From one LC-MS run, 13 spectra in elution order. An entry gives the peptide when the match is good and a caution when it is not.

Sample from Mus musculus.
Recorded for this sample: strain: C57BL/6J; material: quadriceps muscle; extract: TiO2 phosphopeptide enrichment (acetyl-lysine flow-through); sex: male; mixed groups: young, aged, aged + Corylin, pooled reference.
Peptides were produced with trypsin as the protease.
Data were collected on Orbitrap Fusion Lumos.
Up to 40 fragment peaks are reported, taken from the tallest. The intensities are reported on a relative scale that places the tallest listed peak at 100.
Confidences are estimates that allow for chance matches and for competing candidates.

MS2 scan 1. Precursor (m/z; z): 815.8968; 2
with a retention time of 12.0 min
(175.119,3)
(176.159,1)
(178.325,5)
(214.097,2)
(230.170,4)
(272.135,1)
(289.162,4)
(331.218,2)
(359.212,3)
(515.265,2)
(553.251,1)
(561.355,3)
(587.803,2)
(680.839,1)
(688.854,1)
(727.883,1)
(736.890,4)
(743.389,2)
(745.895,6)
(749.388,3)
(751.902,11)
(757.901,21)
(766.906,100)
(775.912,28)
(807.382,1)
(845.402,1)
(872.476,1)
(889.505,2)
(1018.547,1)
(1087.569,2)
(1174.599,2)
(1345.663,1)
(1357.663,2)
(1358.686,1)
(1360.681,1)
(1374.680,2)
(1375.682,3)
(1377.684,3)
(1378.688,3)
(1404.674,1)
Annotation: {"175.119": "y1+", "230.170": "tag ion", "272.135": "y2-NH3+", "289.162": "y2+", "331.218": "a1+", "359.212": "b1+", "515.265": "b3-H3PO4+", "587.803": "y8-H3PO4++", "766.906": "parent-H3PO4++", "807.382": "parent-NH3++", "872.476": "y5-NH3+", "889.505": "y5+", "1018.547": "y6+", "1087.569": "y7-H3PO4+", "1174.599": "y8-H3PO4+", "1358.686": "b8-H3PO4+"}
Shortlist:
1) [TMT6plex]-ESS[Phospho]ENK[TMT6plex]ENR (0.80)
2) [TMT6plex]-ES[Phospho]SENK[TMT6plex]ENR (0.20)
Protein: Ubiquitin-associated protein 2 (Ubap2, Q91VX2)
Protein positions: 112-120

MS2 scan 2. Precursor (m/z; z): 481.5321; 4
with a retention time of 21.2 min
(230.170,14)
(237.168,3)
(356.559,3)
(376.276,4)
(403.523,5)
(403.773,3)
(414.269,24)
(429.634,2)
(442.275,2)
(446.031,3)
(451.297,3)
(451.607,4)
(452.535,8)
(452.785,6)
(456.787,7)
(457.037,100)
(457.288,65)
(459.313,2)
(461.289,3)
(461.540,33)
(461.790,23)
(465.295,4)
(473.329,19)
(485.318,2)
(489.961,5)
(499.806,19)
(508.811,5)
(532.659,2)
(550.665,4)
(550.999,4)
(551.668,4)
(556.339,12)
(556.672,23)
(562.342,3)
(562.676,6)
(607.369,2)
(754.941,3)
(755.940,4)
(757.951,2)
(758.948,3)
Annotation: {"230.170": "tag ion", "237.168": "y2++", "376.276": "y1+", "414.269": "y5++", "457.037": "parent-H3PO4++++", "457.288": "parent-H3PO4++++ iso1", "465.295": "b4++", "473.329": "y2+", "499.806": "b5-H3PO4++"}
Shortlist:
1) [Acetyl]-GDK[TMT6plex]K[TMT6plex]S[Phospho]PTRPK[TMT6plex] (0.90)
PTMs: acetylation on the N-terminus, a TMT 6/10/11-plex tag on K3, a TMT 6/10/11-plex tag on K4, phosphorylation on S5 and a TMT 6/10/11-plex tag on K10
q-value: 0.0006

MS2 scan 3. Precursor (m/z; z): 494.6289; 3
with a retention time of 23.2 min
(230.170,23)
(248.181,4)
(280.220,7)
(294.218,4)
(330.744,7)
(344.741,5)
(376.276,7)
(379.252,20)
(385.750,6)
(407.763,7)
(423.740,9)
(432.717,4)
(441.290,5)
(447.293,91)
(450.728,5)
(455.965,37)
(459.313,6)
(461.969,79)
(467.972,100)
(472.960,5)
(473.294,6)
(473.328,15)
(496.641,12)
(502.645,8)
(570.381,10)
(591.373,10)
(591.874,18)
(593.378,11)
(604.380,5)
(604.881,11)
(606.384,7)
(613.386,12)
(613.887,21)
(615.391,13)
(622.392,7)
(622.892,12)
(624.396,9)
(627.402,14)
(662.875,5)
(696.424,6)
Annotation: {"230.170": "tag ion", "294.218": "b1++", "344.741": "b2++", "376.276": "y1+", "379.252": "b3-H3PO4++", "407.763": "b4-H3PO4++", "461.969": "parent-H3PO4+++", "473.328": "y2+", "570.381": "y3+", "627.402": "y4+", "696.424": "y5-H3PO4+"}
Shortlist:
1) [TMT6plex]-K[TMT6plex]TS[Phospho]GPPK[TMT6plex] (0.98)
PTMs: a TMT 6/10/11-plex tag on the N-terminus, a TMT 6/10/11-plex tag on K1, phosphorylation on S3 and a TMT 6/10/11-plex tag on K7
Protein: Cysteine-rich protein 2 (Crip2, Q9DCT8)
Protein positions: 102-108

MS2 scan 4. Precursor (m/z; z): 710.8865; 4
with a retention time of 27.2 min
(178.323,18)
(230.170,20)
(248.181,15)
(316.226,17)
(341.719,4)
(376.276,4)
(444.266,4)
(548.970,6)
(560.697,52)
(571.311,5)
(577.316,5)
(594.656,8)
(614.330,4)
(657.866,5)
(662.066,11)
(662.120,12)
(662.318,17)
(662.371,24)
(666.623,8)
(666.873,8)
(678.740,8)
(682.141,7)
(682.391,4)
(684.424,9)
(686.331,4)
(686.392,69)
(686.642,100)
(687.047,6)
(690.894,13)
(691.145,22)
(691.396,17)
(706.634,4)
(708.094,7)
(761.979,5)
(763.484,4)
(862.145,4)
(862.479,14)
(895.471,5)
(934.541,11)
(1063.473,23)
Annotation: {"230.170": "tag ion", "376.276": "y1+", "560.697": "y10+++", "662.318": "b4+", "684.424": "y5+", "686.392": "parent-H3PO4++++", "686.642": "parent-H3PO4++++ iso1", "706.634": "parent-NH3++++", "1063.473": "b9-H3PO4+"}
Shortlist:
1) [TMT6plex]-TSEDTSSGS[Phospho]PPK[TMT6plex]K[TMT6plex]SPGGPK[TMT6plex] (0.30)
2) [TMT6plex]-TSEDTS[Phospho]SGSPPK[TMT6plex]K[TMT6plex]SPGGPK[TMT6plex] (0.10)
3) [TMT6plex]-TSEDTSSGSPPK[TMT6plex]K[TMT6plex]S[Phospho]PGGPK[TMT6plex] (0.10)
4) [TMT6plex]-TSEDTSS[Phospho]GSPPK[TMT6plex]K[TMT6plex]SPGGPK[TMT6plex] (0.05)

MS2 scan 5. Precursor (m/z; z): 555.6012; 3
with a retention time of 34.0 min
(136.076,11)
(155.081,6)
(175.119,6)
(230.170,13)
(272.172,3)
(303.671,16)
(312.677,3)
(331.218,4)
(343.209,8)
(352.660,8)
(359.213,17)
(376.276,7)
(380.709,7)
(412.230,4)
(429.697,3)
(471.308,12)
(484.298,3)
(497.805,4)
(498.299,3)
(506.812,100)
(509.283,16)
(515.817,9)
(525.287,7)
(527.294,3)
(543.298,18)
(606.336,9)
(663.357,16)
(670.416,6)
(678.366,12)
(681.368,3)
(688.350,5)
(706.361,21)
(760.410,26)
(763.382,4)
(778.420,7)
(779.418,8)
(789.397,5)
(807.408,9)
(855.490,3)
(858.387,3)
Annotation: {"136.076": "imm(Y)", "155.081": "PG internal", "175.119": "y1+", "230.170": "tag ion", "272.172": "y2+", "303.671": "y6-H3PO4++", "331.218": "a1+", "343.209": "y3+", "352.660": "y6++", "359.213": "b1+", "380.709": "y8-H3PO4++", "412.230": "y4-H3PO4+", "429.697": "y8++", "509.283": "y5-H3PO4+", "525.287": "b3-H2O+", "543.298": "b3+", "606.336": "y6-H3PO4+", "663.357": "y7-H3PO4+", "678.366": "a4+", "688.350": "b4-H2O+", "706.361": "b4+", "760.410": "y8-H3PO4+", "779.418": "a5+", "789.397": "b5-H2O+", "807.408": "b5+", "858.387": "y8+"}
Shortlist:
1) [TMT6plex]-EPSYTPGPPS[Phospho]APR (0.99)
PTMs: a TMT 6/10/11-plex tag on the N-terminus and phosphorylation on S10
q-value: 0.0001
Protein: Titin (Ttn, A2ASS6)
Protein positions: 31126-31138

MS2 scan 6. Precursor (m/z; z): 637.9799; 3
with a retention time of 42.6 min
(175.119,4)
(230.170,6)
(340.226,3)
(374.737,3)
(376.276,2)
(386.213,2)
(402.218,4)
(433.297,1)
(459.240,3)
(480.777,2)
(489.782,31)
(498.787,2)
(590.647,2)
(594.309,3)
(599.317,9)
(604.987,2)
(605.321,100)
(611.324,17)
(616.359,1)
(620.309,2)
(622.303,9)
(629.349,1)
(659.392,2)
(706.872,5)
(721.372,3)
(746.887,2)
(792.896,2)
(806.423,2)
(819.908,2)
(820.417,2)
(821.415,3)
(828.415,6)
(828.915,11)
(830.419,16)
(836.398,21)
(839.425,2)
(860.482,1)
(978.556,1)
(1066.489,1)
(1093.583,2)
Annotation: {"175.119": "y1+", "230.170": "tag ion", "340.226": "y3++", "374.737": "y4-H3PO4++", "402.218": "b2+", "459.240": "b3+", "489.782": "y6-H3PO4++", "594.309": "a4+", "605.321": "parent-H3PO4+++", "622.303": "b4+", "706.872": "y10-H3PO4++", "721.372": "b5+", "746.887": "b10-H3PO4++", "820.417": "b11-H3PO4++", "836.398": "b6+", "978.556": "y6-H3PO4+", "1066.489": "b8+", "1093.583": "y7-H3PO4+"}
Shortlist:
1) [TMT6plex]-GDGYVDTES[Phospho]K[TMT6plex]FR (0.99)
PTMs: a TMT 6/10/11-plex tag on the N-terminus, phosphorylation on S9 and a TMT 6/10/11-plex tag on K10
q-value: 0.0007
Protein: Selenoprotein W (Selenow, P63300)
Protein positions: 63-74

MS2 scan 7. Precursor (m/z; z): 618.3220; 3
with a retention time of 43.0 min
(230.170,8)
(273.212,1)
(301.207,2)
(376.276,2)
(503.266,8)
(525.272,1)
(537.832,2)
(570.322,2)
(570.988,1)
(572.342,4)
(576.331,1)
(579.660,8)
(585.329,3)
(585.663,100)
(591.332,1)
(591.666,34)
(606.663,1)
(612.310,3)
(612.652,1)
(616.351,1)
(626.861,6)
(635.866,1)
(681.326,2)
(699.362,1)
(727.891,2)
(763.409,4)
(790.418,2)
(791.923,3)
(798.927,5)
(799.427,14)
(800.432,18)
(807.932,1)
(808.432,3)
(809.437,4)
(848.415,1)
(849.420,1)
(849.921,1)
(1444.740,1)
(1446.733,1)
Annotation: {"230.170": "tag ion", "273.212": "a1+", "301.207": "b1+", "376.276": "y1+", "503.266": "b3+", "525.272": "y2+", "537.832": "b6++", "570.322": "y6-H3PO4++", "572.342": "b7-H3PO4++", "585.663": "parent-H3PO4+++", "612.310": "y3+", "612.652": "parent-NH3+++", "616.351": "b4+", "626.861": "y7-H3PO4++", "681.326": "y4-H3PO4+", "727.891": "y9-H3PO4++"}
Shortlist:
1) [TMT6plex]-ASDITK[TMT6plex]S[Phospho]SC[Methylthio]K[TMT6plex] (0.95)
PTMs: a TMT 6/10/11-plex tag on the N-terminus, a TMT 6/10/11-plex tag on K6, phosphorylation on S7, methylthio (MMTS) blocking on C9 and a TMT 6/10/11-plex tag on K10
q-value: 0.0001
Protein: Titin (Ttn, A2ASS6)
Protein positions: 16277-16286

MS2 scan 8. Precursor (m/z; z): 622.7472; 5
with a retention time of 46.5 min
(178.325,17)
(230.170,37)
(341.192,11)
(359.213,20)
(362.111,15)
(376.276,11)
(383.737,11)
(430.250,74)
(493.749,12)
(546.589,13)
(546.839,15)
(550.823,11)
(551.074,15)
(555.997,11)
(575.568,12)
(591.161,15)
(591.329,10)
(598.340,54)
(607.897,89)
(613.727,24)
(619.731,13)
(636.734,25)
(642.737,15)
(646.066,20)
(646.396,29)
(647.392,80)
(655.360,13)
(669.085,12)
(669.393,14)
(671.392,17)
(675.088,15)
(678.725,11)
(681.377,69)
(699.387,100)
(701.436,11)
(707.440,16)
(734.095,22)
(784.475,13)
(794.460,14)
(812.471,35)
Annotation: {"230.170": "tag ion", "359.213": "b1+", "362.111": "PPS[Phospho] internal", "376.276": "y1+", "430.250": "b2+", "598.340": "b4+", "607.897": "y7++", "647.392": "y4+", "671.392": "a5+", "681.377": "b5-H2O+", "699.387": "b5+", "784.475": "a6+", "794.460": "b6-H2O+", "812.471": "b6+"}
Shortlist:
1) [TMT6plex]-EAPATLPPS[Phospho]PTK[TMT6plex]S[Phospho]PK[TMT6plex]IPSSK[TMT6plex] (0.75)
2) [TMT6plex]-EAPATLPPSPT[Phospho]K[TMT6plex]S[Phospho]PK[TMT6plex]IPSSK[TMT6plex] (0.10)
3) [TMT6plex]-EAPATLPPS[Phospho]PT[Phospho]K[TMT6plex]SPK[TMT6plex]IPSSK[TMT6plex] (0.05)
Protein: Nascent polypeptide-associated complex subunit alpha, muscle-specific form (Naca, P70670)
Protein positions: 1571-1590

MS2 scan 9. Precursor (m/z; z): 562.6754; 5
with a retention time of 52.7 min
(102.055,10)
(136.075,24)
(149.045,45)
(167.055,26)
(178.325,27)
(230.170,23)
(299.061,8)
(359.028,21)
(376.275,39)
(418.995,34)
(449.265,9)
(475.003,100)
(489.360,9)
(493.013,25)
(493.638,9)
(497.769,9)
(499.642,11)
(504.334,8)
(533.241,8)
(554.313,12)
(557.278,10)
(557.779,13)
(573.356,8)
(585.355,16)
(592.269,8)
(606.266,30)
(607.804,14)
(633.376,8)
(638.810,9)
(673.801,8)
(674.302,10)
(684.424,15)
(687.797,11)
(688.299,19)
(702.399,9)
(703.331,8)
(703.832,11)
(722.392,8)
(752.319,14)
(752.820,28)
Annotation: {"102.055": "imm(E)", "136.075": "imm(Y)", "230.170": "tag ion", "376.275": "y1+", "533.241": "b8-NH3++", "557.278": "b9-H3PO4++", "557.779": "b9-H3PO4++ iso1", "573.356": "y3-CH4SO+", "606.266": "b9++", "638.810": "b10-H3PO4++", "687.797": "b10++", "702.399": "y4-CH4SO+", "703.331": "b11-H3PO4++", "703.832": "b11-H3PO4++ iso1", "752.319": "b11++"}
Shortlist:
1) [TMT6plex]-QAARSDS[Phospho]GEYELSVQIENM[Oxidation]K[TMT6plex] (0.30)
2) [TMT6plex]-QAARS[Phospho]DSGEYELSVQIENM[Oxidation]K[TMT6plex] (0.30)

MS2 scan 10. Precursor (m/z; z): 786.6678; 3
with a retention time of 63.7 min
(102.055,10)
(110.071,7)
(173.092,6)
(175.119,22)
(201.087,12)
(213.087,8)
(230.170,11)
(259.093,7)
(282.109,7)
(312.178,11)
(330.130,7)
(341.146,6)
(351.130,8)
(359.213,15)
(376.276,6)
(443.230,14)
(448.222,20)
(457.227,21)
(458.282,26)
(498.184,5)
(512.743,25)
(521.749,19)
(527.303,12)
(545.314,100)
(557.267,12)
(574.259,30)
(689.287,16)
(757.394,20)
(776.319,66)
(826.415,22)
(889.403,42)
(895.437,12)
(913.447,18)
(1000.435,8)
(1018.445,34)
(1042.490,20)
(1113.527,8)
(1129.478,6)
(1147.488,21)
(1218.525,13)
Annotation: {"102.055": "imm(E)", "110.071": "imm(H)", "173.092": "EA-CO internal", "175.119": "y1+", "201.087": "EA internal", "213.087": "PD internal", "230.170": "tag ion", "259.093": "EE internal", "312.178": "y2+", "330.130": "EAE internal", "359.213": "b1+", "458.282": "b2+", "527.303": "b3-H2O+", "545.314": "b3+", "574.259": "y4+", "689.287": "y5+", "757.394": "b5+", "776.319": "y6+", "826.415": "b6-H2O+", "889.403": "y7+", "913.447": "b7-H3PO4+", "1000.435": "y8-H2O+", "1018.445": "y8+", "1042.490": "b8-H3PO4+", "1113.527": "b9-H3PO4+", "1129.478": "y9-H2O+", "1147.488": "y9+", "1218.525": "y10+"}
Shortlist:
1) [TMT6plex]-EVSPDSS[Phospho]EAEELSDC[Methylthio]LHR (0.50)
2) [TMT6plex]-EVSPDS[Phospho]SEAEELSDC[Methylthio]LHR (0.50)
Protein: Chloride channel CLIC-like protein 1 (Clcc1, Q99LI2)
Protein positions: 53-70

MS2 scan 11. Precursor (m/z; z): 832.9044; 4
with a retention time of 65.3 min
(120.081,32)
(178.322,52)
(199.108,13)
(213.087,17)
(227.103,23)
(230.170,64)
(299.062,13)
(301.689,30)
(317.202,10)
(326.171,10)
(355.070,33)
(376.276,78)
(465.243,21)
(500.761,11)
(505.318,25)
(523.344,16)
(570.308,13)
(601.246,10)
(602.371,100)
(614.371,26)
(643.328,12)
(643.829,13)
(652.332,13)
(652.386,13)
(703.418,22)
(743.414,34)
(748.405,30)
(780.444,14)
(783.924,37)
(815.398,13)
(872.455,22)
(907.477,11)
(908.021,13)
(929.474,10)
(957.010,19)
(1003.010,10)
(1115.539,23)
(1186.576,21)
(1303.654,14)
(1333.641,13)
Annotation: {"120.081": "imm(F)", "199.108": "TP internal", "213.087": "PD internal", "227.103": "PE internal", "230.170": "tag ion", "301.689": "y3++", "317.202": "b1+", "326.171": "PDI internal", "376.276": "y1+", "505.318": "y2+", "601.246": "PGTSEE internal", "602.371": "y3+", "614.371": "b4+", "643.328": "y10-H2O++", "643.829": "y10-H2O++ iso1", "652.332": "y10++", "703.418": "y4+", "743.414": "b5+", "872.455": "b6+", "929.474": "b7+", "1115.539": "b9+", "1186.576": "b10+", "1303.654": "y10+", "1333.641": "b11+"}
Shortlist:
1) [TMT6plex]-SPSLEEGADAFISS[Phospho]PDIPGTSEETPEK[TMT6plex] (0.75)
2) [TMT6plex]-SPSLEEGADAFIS[Phospho]SPDIPGTSEETPEK[TMT6plex] (0.20)
Protein: Large neutral amino acids transporter small subunit 3 (Slc43a1, Q8BSM7)
Protein positions: 265-291

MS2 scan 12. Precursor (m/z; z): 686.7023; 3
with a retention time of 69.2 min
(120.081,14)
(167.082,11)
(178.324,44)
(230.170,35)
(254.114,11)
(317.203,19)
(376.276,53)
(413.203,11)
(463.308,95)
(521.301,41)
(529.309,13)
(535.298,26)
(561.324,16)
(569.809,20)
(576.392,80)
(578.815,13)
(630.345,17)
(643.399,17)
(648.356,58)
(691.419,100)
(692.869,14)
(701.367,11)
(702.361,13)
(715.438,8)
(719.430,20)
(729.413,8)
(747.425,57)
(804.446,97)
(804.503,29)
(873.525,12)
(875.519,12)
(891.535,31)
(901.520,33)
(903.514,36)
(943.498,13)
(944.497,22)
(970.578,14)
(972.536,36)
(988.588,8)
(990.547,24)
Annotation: {"120.081": "imm(F)", "230.170": "tag ion", "317.203": "b1+", "376.276": "y1+", "413.203": "PSLD internal", "463.308": "y2+", "529.309": "y8-H3PO4++", "561.324": "b3+", "576.392": "y3+", "630.345": "b4-H2O+", "648.356": "b4+", "691.419": "y4+", "719.430": "a5+", "729.413": "b5-H2O+", "747.425": "b5+", "804.446": "b6+", "804.503": "y5+", "873.525": "y6-H2O+", "875.519": "a7+", "891.535": "y6+", "903.514": "b7+", "970.578": "y7-H2O+", "972.536": "b8-H3PO4+", "988.588": "y7+"}
Shortlist:
1) [TMT6plex]-SPFSVGVS[Phospho]PSLDLSK[TMT6plex] (0.95)
PTMs: a TMT 6/10/11-plex tag on the N-terminus, phosphorylation on S8 and a TMT 6/10/11-plex tag on K15
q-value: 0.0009
Protein: Filamin-A (Flna, Q8BTM8)
Protein positions: 959-973

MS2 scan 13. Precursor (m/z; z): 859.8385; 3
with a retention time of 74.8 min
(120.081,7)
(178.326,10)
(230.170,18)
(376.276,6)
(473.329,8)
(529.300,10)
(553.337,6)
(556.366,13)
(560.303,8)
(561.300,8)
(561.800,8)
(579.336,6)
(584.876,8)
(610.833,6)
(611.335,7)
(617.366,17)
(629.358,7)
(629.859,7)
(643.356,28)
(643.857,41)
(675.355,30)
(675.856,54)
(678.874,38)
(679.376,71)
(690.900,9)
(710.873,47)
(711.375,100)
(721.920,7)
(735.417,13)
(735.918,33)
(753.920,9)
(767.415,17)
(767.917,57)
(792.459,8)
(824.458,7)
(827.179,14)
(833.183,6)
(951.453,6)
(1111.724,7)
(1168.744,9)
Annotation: {"120.081": "imm(F)", "230.170": "tag ion", "376.276": "y1+", "473.329": "y2+", "556.366": "y6++", "560.303": "b3-H3PO4+", "584.876": "y7++", "827.179": "parent-H3PO4+++", "951.453": "b6-H2O+", "1111.724": "y6+", "1168.744": "y7+"}
Shortlist:
1) [TMT6plex]-NS[Phospho]FPITIITLGPPSK[TMT6plex]PK[TMT6plex] (0.60)
2) [TMT6plex]-NSFPIT[Phospho]IITLGPPSK[TMT6plex]PK[TMT6plex] (0.25)
Protein: Titin (Ttn, A2ASS6)
Protein positions: 29434-29450